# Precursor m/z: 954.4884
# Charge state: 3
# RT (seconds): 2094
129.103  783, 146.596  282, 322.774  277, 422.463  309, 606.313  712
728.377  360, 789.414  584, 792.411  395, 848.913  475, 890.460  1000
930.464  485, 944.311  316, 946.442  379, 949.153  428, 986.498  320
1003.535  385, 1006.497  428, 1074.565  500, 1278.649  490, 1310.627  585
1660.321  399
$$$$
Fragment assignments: 789.414 -> y7; 890.460 -> y8; 1003.535 -> y9; 1074.565 -> y10; 1278.649 -> y12; 1310.627 -> y23++; 606.313 -> b10++; 728.377 -> b12++; 792.411 -> b13++; 986.498 -> b17++
Suggested sequence: KIVNETQFHNPFQGFALTSTPSEIR
Confidence in the match: probable
Molecular formula: C129H197N35O39 | Intensity explained: 54% | From protein: Galactose-1-phosphate uridylyltransferase (SAMN02745219_00899, A0A1M6DGM1) | Order not fixed by the main ion series: K1-I2, V3-N10, P11-F12, G14-F15, S19-R25

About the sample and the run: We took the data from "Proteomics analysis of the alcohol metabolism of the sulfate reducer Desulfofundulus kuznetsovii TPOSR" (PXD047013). The origin of the sample is Desulfofundulus sp. TPOSR. Sample details: strain: TPOSR (DSM 110707); genome: GCF_011393055.1; material: cells; treatment: lactate (20 mM) as electron donor; time: mid-exponential phase. The sample was digested using trypsin. The instrument was Orbitrap Exploris 480, and the fragmentation method was HCD.